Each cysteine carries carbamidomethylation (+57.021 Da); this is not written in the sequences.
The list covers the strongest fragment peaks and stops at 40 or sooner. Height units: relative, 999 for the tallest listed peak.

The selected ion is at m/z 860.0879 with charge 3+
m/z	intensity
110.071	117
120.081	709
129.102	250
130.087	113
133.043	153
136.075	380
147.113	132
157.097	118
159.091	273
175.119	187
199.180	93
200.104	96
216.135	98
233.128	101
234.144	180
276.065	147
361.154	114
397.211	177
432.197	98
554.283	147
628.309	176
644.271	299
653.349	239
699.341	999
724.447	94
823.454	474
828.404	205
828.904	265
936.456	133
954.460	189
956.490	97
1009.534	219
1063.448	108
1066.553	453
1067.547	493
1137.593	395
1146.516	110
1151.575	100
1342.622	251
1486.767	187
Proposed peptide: [Carbamyl]-VDRDVAPGTLCDVAGWGIVNHAGR 75%
Precursor neutral mass: 2577.242 Da
Fragment assignments: 110.071 is imm(H); 133.043 is imm(C(cam)); 159.091 is imm(W); 175.119 is y1; 276.065 is internal CD; 554.283 is y5; 628.309 is b5; 644.271 is internal PGTLCD; 653.349 is y6; 699.341 is b6; 823.454 is y8; 936.456 is b9-H2O; 954.460 is b9; 1009.534 is y9; 1066.553 is y10; 1067.547 is b10; 1137.593 is y11; 1342.622 is b12

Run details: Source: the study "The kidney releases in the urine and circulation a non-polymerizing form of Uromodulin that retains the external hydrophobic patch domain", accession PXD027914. Taxonomy: Homo sapiens. Sample conditions: material: urine; method: Orbitrap Exploris 480, FAIMS 3 compensation voltages, 180 min gradient. Cleavage enzyme: trypsin. The experiment used HCD for fragmentation.